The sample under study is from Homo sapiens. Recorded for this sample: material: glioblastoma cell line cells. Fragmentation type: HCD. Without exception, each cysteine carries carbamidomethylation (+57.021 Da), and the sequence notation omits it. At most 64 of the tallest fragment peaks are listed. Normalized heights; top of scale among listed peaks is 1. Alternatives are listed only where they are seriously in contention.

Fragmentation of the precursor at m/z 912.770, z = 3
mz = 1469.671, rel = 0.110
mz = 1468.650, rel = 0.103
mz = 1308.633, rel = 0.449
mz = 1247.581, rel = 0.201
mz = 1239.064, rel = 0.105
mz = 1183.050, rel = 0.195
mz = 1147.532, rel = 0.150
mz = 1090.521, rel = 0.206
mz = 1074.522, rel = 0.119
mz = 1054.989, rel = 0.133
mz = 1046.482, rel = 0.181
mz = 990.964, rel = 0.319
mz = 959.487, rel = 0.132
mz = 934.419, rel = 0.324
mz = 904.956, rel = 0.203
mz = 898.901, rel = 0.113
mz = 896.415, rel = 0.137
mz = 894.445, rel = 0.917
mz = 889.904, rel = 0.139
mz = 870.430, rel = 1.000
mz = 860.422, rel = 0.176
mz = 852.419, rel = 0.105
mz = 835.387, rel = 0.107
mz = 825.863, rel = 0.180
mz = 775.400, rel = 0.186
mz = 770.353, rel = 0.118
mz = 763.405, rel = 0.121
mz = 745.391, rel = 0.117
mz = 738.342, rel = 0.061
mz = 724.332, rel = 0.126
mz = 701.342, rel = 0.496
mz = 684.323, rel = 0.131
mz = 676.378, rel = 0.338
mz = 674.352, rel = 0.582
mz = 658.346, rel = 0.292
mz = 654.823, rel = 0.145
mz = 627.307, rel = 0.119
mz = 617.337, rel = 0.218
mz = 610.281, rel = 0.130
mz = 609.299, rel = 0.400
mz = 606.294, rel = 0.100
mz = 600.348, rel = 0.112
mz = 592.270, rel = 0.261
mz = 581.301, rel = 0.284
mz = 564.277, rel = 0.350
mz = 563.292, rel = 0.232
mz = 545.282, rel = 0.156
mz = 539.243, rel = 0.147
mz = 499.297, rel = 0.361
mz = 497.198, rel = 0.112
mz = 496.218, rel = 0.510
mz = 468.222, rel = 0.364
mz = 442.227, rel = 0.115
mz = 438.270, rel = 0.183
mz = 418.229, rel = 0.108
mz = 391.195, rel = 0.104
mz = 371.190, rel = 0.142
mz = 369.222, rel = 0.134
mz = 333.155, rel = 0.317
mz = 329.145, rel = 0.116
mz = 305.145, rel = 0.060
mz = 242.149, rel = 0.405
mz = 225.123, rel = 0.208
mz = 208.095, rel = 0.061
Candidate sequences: {"LQEANAQLAEQACPHDVEMTPVQR isolated at M+1": "90%"}
Theoretical neutral mass: 2734.2803 Da | Matched intensity: 41% | Bond coverage: 17 of 23 | From protein: Lethal(2) giant larvae protein homolog 1 (LLGL1, Q15334) | Order not shown by the fragments: L1-Q2, E10-Q11, E18-M19, P21-R24
Peak labels: 225.123 = b2-NH3, 242.149 = b2, 329.145 = internal-QEA, 371.190 = b3, 442.227 = b4, 499.297 = y4, 539.243 = b5-NH3, 600.348 = y5, 606.294 = y10++, 609.299 = b6-H2O, 610.281 = b6-NH3, 627.307 = b6, 654.823 = y11++, 738.342 = b7-NH3, 770.353 = y13++, 825.863 = y14-NH3++, 860.422 = y7, 889.904 = y15-H2O++, 898.901 = y15++, 934.419 = y16++, 959.487 = y8, 990.964 = y17++, 1046.482 = y18-NH3++, 1054.989 = y18++, 1074.522 = y9, 1090.521 = y19++, 1147.532 = y20++, 1183.050 = y21++, 1239.064 = y22-NH3++, 1247.581 = y22++, 1308.633 = y11, 1468.650 = y12